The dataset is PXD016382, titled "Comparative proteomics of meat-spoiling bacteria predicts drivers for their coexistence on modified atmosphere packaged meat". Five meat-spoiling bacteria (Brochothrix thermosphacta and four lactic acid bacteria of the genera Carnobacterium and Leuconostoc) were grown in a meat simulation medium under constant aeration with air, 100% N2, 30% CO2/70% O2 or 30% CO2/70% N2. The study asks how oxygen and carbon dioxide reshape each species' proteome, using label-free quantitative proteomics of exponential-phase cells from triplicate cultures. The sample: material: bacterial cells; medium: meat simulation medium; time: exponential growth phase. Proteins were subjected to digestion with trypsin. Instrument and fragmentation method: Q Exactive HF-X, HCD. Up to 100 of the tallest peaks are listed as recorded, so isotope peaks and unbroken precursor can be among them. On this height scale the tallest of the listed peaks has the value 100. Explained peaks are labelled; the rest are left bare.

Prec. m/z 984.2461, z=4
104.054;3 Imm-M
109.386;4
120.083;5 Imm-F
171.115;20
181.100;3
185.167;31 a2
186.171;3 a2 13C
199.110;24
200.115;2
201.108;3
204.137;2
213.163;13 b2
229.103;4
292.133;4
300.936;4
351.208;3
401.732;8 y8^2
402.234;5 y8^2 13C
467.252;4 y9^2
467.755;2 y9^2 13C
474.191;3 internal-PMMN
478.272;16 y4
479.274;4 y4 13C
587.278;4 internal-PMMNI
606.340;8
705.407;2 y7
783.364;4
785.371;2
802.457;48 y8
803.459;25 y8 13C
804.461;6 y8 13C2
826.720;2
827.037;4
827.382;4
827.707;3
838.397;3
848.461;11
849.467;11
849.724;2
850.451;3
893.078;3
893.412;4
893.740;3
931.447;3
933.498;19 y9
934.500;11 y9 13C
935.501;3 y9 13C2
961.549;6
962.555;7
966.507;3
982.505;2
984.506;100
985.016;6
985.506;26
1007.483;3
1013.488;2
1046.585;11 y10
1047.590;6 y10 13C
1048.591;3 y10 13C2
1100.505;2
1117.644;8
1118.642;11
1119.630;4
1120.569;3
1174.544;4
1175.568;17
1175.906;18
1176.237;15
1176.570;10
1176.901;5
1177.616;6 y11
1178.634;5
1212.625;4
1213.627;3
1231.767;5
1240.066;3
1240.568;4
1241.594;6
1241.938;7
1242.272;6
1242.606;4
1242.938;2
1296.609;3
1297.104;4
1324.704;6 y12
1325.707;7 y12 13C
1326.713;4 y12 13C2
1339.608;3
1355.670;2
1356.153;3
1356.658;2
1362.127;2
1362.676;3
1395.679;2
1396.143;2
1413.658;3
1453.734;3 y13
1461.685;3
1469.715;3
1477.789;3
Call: VLPTPMMNIIN[Deamidated]GGSHADNKVDFQEFMIMPVGAPSFK (low, 55%); VLPTPMMNIINGGSHADN[Deamidated]KVDFQEFMIMPVGAPSFK (very low, 15%); VLPTPMMN[Deamidated]IINGGSHADNKVDFQEFMIMPVGAPSFK (very low, 15%)
The peaks do not settle the modification site.
Protein match: Enolase (eno, A0A2R7ZY60) | Location: 141-176 | Protein's organism: Carnobacterium divergens